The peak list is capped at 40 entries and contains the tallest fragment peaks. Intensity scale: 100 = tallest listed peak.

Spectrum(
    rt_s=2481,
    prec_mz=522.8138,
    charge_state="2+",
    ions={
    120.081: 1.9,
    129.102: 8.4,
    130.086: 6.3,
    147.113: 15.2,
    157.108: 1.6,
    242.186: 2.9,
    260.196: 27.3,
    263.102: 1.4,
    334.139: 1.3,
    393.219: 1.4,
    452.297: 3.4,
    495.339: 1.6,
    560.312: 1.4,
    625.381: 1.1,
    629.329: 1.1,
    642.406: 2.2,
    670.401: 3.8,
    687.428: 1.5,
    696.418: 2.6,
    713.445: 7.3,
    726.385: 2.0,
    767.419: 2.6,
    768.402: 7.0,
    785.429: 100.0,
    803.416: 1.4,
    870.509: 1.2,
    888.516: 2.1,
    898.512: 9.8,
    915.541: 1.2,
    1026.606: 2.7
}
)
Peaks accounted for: y1 147.113, y2 260.196, y8 888.516, b4 452.297, b6 670.401, b7 785.429, b7²⁺ 393.219, b8 898.512, y1-H2O 129.102, y1-NH3 130.086, y2-H2O 242.186, y8-H2O 870.509, b7-H2O 767.419, b7-NH3 768.402, a6 642.406, internal-FD 263.102, internal-AFD 334.139, internal-PVVAFD 629.329, imm. F 120.081
ID: RPVVAFDIK (99%)
Modified residues: none
Calculated mass: 1043.6128 Da
Error: +0.3 ppm
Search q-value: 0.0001
Stretches of unproven order: P2-V4, A5-F6

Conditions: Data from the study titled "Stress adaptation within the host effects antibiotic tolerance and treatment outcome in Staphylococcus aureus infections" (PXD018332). Origin (species): Staphylococcus aureus. The study asks how host-mediated stress (acidic pH, neutrophils, murine abscesses) and antibiotic treatment promote antibiotic-tolerant persisters in Staphylococcus aureus. Proteomics of insoluble protein fractions was used to link protein aggregation with dormancy and regrowth. Conditions of this sample: extract: insoluble protein fraction, trypsin digest. The protein sample was treated with trypsin for digestion. MS instrument: Q Exactive.